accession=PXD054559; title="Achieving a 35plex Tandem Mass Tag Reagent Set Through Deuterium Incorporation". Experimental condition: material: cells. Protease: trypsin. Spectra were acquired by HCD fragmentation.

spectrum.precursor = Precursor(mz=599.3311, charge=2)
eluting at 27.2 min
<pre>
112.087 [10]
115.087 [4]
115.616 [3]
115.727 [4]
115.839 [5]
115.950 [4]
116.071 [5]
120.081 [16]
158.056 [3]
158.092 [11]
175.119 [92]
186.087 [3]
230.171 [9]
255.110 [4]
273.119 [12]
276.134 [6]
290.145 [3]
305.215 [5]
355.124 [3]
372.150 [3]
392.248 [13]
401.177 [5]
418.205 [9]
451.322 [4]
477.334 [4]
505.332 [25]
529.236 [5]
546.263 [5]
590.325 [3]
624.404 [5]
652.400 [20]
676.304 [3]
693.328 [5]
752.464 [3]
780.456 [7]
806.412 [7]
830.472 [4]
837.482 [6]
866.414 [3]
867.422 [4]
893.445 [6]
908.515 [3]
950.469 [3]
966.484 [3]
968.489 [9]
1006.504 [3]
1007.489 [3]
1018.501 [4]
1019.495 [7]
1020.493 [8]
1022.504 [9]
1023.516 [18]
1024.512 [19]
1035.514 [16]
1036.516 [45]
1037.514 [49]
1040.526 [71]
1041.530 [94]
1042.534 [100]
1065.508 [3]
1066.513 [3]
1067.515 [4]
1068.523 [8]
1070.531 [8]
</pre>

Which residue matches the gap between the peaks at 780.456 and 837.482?
The peaks are 57.026 apart, matching glycine (G) with residue mass 57.021.

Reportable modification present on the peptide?
Yes: a TMTpro tag on the N-terminus.

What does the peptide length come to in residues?
Residues: 8.

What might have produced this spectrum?
[TMTpro]-SLFQGADR (prob. 99%)

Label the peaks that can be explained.
175.12 = y1, 505.33 = b2, 652.40 = b3, 120.08 = immonium F, 392.25 = b1, 273.12 = y2-NH3, 158.09 = y1-NH3, 112.09 = immonium R-NH3, 418.21 = y4, 780.46 = b4, 806.41 = y7, 837.48 = b5, 546.26 = y5, 305.22 = cleaved tag, 529.24 = y5-NH3, 624.40 = a3, 693.33 = y6, 401.18 = y4-NH3, 477.33 = a2, 290.15 = y2, 908.52 = b6, 372.15 = internal QGAD, 676.30 = y6-NH3, 590.33 = prec-H2O++, 1006.50 = b7-NH3, 752.46 = a4

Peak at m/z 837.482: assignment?
Assignment for m/z 837.482: b5, i.e. the first 5 residues (SLFQG), charge 1+.

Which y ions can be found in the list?
y1, y2, y4, y5, y6 and y7.

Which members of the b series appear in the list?
b1, b2, b3, b4, b5 and b6.

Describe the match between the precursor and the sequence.
The computed m/z is 599.3310; the error is therefore +0.2 ppm.